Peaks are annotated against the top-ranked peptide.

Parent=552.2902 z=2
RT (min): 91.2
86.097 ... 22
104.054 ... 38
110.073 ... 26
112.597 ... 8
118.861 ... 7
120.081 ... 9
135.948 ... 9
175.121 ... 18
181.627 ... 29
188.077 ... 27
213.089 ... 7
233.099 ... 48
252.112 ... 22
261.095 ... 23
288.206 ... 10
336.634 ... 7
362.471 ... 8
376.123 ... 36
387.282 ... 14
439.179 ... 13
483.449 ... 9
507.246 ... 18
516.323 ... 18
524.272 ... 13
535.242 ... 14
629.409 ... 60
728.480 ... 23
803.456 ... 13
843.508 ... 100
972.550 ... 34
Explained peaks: 175.121 (y(1) +R) | 288.206 (y(2) +L) | 387.282 (y(3) +V) | 516.323 (y(4) +E) | 629.409 (y(5) +L) | 728.480 (y(6) +V) | 843.508 (y(7) +D) | 972.550 (y(8) +E) | 261.095 (b(2) +ME) | 376.123 (b(3) +D) | 233.099 (a(2)) | 86.097 (Imm-L/I) | 104.054 (Imm-M)
Proposed peptide: MEDVLEVLR
Est. probability: 99%
Chemical formula: C47H82N12O16S
Monoisotopic mass: 1102.5692 Da
Explained intensity: 65%
Bonds covered: 8 of 8

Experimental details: Source species: Arabidopsis thaliana. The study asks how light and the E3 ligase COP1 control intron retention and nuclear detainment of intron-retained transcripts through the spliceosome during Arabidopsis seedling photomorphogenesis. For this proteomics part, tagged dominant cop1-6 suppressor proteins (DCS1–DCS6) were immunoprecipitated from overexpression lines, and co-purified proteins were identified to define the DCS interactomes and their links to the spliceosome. The sample: genotype: DCS1 overexpression (YFP tag); treatment: immunoprecipitation bait DCS1 (YFP tag). Protein cleavage by trypsin. Instrument: Orbitrap Fusion (fragmentation by HCD).